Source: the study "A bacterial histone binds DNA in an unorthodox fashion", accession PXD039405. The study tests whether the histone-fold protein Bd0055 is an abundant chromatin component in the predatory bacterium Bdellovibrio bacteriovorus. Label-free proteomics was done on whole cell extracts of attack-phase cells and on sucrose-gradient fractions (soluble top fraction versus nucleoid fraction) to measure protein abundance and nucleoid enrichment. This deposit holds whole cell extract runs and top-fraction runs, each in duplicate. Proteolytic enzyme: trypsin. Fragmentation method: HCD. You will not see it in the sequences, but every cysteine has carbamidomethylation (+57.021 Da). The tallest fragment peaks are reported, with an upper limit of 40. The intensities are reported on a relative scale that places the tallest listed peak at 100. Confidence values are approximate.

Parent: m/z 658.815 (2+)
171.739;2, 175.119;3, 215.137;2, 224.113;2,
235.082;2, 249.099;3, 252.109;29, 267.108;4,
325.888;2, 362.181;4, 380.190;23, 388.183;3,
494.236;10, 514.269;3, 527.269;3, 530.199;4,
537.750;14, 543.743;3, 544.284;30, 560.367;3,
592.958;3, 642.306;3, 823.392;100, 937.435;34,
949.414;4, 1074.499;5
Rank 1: LEHNPGEYTTR
Est. probability: 90%
Formula: C56H85N17O20; Monoisotopic mass: 1315.6157 Da; Bonds covered: 4 of 10; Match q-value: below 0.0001; Protein match: Transcription termination factor Rho (rho, Q6MRL2); Protein positions: 311-321; Organism: Bdellovibrio bacteriovorus; Residues the ladder does not order: L1-E2, P5-T10
Peak identities: y1 (175.119) | a2 (215.137) | internal HN-CO (224.113) | internal EH-H2O (249.099) | internal HN (252.109) | internal EH (267.108) | b3-H2O (362.181) | b3 (380.190) | b4 (494.236) | y9^2 (537.750) | y7 (823.392) | y8 (937.435) | y9 (1074.499)